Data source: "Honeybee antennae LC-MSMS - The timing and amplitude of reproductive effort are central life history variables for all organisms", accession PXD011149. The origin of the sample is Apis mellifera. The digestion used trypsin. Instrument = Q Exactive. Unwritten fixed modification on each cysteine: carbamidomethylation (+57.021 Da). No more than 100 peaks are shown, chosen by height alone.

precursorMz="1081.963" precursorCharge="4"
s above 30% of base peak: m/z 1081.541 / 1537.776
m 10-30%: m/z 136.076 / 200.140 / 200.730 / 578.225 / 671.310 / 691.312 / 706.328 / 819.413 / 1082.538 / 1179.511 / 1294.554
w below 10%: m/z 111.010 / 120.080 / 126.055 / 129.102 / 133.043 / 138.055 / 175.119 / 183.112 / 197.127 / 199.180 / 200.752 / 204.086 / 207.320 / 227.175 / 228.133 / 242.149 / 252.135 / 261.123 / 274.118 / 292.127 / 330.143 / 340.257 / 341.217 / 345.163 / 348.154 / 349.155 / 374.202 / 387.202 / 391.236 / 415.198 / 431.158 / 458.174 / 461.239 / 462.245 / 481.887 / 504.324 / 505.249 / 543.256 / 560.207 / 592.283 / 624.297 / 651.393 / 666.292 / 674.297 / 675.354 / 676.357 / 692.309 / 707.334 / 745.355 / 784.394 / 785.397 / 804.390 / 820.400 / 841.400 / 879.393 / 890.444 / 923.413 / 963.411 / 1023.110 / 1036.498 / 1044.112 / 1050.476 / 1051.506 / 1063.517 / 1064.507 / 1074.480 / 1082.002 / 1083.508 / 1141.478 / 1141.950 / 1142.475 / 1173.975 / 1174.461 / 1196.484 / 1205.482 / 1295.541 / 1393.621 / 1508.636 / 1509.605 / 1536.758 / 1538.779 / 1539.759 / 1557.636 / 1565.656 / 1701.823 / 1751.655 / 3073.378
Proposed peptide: NLIGSFMCICPPGYQQIGM(+15.99)TDECKDVDECAINSGLCR, probability 0.85
Mods: oxidation on M19; Chemical formula: C177H282N50O62S7; Intensity explained: 32%; Cleavages seen: 16 of 36; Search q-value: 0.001; Observed mass: 4323.823 Da; Residues whose order the peaks leave open: N1-L2, G4-C8, C10-D21, E22-K24, G34-C36
Annotation:
- 120.080: imm. F
- 133.043: imm. C(cam)
- 136.076: imm. Y
- 175.119: y1
- 200.140: a2
- 228.133: b2
- 252.135: internal-PPG
- 274.118: internal-GSF-H2O
- 292.127: internal-GSF
- 341.217: b3
- 415.198: internal-PPGY
- 505.249: y4
- 543.256: internal-PPGYQ
- 592.283: y5
- 671.310: internal-PPGYQQ
- 706.328: y6
- 707.334: y6 isotope
- 745.355: b7-H2O
- 819.413: y7
- 890.444: y8
- 923.413: b8
- 963.411: y16++
- 1036.498: b9
- 1050.476: y9
- 1179.511: y10
- 1294.554: y11
- 1393.621: y12
- 1508.636: y13